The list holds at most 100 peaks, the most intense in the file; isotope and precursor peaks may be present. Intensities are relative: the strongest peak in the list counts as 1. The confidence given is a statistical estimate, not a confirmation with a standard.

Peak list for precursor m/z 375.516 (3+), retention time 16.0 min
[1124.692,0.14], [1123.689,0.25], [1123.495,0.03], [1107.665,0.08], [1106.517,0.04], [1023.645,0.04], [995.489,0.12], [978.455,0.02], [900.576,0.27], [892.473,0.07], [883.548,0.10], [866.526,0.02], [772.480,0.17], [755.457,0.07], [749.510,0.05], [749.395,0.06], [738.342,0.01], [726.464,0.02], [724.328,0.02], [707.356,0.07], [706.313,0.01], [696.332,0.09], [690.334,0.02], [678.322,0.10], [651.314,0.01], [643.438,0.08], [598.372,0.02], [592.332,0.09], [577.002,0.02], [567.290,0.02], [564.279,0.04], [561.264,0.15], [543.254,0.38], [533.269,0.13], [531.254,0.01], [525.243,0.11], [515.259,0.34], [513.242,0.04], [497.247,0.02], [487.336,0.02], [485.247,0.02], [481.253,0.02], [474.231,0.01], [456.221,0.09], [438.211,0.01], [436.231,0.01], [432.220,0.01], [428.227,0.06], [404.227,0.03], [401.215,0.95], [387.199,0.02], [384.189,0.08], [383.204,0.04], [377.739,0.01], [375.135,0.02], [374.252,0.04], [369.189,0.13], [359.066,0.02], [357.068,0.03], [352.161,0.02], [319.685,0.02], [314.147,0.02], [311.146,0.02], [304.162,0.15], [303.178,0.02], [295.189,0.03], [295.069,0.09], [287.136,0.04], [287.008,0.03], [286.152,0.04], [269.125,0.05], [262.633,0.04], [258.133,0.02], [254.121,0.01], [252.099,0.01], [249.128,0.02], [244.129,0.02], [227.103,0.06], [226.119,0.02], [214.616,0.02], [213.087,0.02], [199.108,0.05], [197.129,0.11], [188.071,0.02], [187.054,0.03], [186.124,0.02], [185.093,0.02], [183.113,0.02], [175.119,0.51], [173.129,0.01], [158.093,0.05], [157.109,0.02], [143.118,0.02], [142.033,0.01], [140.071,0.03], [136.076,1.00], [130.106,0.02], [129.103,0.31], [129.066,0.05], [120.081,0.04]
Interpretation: ETRSSYPER
Posterior probability: 0.99
Elemental formula: C46H73N15O18; Protein: Zinc finger CCCH domain-containing protein 13 (ZC3H13, Q5T200); Position in protein: 597-605; Species: Homo sapiens; Residues whose order the peaks leave open: T2-R3
Interpreted peaks: 175.119 (y1), 304.162 (y2), 401.215 (y3), 564.279 (y4), 651.314 (y5), 738.342 (y6), 995.489 (y8), 387.199 (b3), 474.231 (b4), 561.264 (b5), 724.328 (b6), 157.109 (y1-H2O), 158.093 (y1-NH3), 286.152 (y2-H2O), 287.136 (y2-NH3), 383.204 (y3-H2O), 384.189 (y3-NH3), 213.087 (b2-H2O), 369.189 (b3-H2O), 456.221 (b4-H2O), 543.254 (b5-H2O), 706.313 (b6-H2O), 533.269 (a5), 696.332 (a6), 199.108 (int PE-CO), 227.103 (int PE), 432.220 (int TRSS), 136.076 (imm Y)

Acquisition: The biological source of the sample is Homo sapiens. No enzymatic digestion preceded the measurement of these peptides. Instrument: orbitrap.